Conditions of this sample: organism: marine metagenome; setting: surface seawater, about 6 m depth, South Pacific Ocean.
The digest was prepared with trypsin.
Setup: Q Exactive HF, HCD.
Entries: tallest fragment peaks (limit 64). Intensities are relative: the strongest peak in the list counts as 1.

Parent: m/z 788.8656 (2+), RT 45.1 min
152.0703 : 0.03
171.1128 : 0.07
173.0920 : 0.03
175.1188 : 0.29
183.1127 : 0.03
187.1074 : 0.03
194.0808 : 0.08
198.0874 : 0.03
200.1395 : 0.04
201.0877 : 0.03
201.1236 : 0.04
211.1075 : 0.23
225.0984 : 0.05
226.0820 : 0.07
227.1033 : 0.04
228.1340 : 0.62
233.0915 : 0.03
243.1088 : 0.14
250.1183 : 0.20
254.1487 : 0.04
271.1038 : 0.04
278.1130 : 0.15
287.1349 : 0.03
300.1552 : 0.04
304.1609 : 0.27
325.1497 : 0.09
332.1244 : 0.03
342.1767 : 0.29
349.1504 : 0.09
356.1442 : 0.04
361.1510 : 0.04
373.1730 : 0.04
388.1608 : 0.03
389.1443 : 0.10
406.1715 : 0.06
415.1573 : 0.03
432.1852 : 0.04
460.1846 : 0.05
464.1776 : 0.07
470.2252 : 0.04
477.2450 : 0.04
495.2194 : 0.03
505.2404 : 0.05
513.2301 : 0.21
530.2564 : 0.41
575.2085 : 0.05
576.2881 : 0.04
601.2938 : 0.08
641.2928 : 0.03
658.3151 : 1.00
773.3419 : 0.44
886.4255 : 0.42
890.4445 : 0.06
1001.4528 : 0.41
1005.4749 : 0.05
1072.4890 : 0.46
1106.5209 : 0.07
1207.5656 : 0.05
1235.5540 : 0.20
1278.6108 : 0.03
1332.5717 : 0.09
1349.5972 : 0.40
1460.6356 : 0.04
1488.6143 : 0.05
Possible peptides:
- VQNYADIDGAPEER (very strong, 99%)
Mods: none
Calculated monoisotopic mass: 1575.7165 Da
Precursor error: +0.1 ppm
Explained intensity: 83%
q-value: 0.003
Precursor neutral mass: 1575.717 Da
Cleavage: one end was not made by the enzyme
Peak assignments: 175.1188 = y1, 200.1395 = a2, 211.1075 = b2-NH3, 227.1033 = int PE, 228.1340 = b2, 243.1088 = int QN, 250.1183 = int NY-CO, 278.1130 = int NY, 287.1349 = y2-NH3, 300.1552 = int ADI, 304.1609 = y2, 325.1497 = b3-NH3, 342.1767 = b3, 349.1504 = int NYA, 356.1442 = int PEE, 406.1715 = int QNY, 464.1776 = int NYAD, 477.2450 = a4, 505.2404 = b4, 513.2301 = y4-NH3, 530.2564 = y4, 601.2938 = y5, 641.2928 = y6-NH3, 658.3151 = y6, 773.3419 = y7, 886.4255 = y8, 1001.4528 = y9, 1072.4890 = y10, 1235.5540 = y11, 1332.5717 = y12-NH3, 1349.5972 = y12, 1460.6356 = y13-NH3